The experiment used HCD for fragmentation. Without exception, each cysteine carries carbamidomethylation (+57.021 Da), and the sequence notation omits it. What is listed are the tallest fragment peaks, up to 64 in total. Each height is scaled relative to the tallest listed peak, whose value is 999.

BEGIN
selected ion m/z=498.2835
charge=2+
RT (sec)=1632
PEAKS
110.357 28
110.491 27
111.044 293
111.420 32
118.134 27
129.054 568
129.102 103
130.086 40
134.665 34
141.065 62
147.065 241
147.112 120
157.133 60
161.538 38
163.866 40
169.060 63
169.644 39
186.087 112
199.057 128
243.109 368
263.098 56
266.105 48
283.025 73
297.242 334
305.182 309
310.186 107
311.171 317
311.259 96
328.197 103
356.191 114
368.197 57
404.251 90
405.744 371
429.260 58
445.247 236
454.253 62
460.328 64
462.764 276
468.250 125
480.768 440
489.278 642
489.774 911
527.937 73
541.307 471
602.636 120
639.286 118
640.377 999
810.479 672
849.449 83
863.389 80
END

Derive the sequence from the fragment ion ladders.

Converting the precursor at m/z 498.2835 (2+) to neutral mass gives 994.552 Da.

y series, C-terminal residue first, counted from water plus a proton (19.018):
y1 147.112: +128.094 = K
y3 305.182: +158.070 = possibly A + S, or G + T
y4 404.251: +99.069 = V
y5 541.307: +137.056 = H
y6 640.377: +99.070 = V
y8 810.479: +170.102 = possibly A + V, or G + L/I
Delta mass, final y ion to intact peptide (MH+): 185.08 = possibly A + N, or G + Q

Starting from a proton (1.007), the b series reads from the N-terminus:
b2 186.087: +185.080 = possibly A + N, or G + Q
b3 243.109: +57.022 = G
b4 356.191: +113.082 = L/I
b ion 849.449: +493.258 = a gap, not read here
How far from the last b ion to MH+ minus water? 128.10 = K

So far the sequence reads [185.080 Da]GLVHV[158.070 Da]K, with masses in place of the unread parts. L = Leu or Ile.

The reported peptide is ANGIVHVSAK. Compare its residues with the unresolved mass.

AN accounts for the 185.080 gap (calc. 185.080).
SA accounts for the 158.070 gap (calc. 158.069).
Calculated mass 994.556 Da; observed 994.552 Da.

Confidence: very high
Fragment ions:
129.102 y(1)-H2O
130.086 y(1)-NH3
147.112 y(1)
169.060 b(2)-NH3
186.087 b(2)
243.109 b(3)
305.182 y(3)
328.197 a(4)
356.191 b(4)
404.251 y(4)
405.744 y(8)++
454.253 y(9)-NH3++
462.764 y(9)++
489.278 parent-H2O++
489.774 parent-NH3++
541.307 y(5)
640.377 y(6)
810.479 y(8)
849.449 b(9)